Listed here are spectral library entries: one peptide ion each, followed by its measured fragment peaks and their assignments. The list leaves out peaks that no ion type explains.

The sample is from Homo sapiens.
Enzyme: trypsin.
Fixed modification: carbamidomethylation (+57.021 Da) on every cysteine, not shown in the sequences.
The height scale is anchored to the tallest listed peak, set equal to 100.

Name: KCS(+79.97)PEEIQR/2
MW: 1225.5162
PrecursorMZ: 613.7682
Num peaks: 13
416.263 5 y3
456.128 4 b3
500.729 6 y8-H3PO4²⁺
549.717 6 y8²⁺
564.779 100 precursor-H3PO4²⁺
604.763 25 precursor-H2O²⁺
605.253 22 precursor-NH3²⁺
605.752 26 precursor-NH3²⁺+i
674.343 8 y5
771.399 84 y6
840.413 8 y7-H3PO4
938.396 8 y7
1098.421 5 y8
Chance of being right: 98%